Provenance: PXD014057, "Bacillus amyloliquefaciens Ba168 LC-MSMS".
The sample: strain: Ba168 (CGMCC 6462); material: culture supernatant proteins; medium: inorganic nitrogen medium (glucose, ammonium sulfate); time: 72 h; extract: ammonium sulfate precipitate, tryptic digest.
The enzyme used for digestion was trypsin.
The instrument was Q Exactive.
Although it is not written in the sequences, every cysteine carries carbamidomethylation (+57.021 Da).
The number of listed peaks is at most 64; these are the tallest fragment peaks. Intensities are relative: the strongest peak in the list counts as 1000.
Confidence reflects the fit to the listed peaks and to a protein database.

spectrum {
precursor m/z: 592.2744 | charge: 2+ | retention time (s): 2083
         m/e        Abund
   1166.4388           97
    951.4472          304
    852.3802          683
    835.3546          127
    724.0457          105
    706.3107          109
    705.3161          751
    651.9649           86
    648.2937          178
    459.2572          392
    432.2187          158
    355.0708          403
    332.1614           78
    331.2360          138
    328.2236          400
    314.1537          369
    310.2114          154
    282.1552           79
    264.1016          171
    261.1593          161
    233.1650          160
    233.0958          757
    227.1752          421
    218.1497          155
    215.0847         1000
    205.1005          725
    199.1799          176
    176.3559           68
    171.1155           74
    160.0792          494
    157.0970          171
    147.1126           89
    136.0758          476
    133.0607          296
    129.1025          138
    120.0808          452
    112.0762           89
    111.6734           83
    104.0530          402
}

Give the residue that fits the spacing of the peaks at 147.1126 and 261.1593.
gap=114.0467; residue=asparagine (N); residue mass=114.0429

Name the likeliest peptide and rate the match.
MTVFGSEGNNK
Certainty: 0.99
Next best: -

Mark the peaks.
imm. M: 104.0530
imm. F: 120.0808
y1-H2O: 129.1025
y1: 147.1126
a2: 205.1005
b2-H2O: 215.0847
b2: 233.0958
y2: 261.1593
b3-H2O: 314.1537
b3: 332.1614
y4: 432.2187
y6: 648.2937
y7: 705.3161
y8-NH3: 835.3546
y8: 852.3802
y9: 951.4472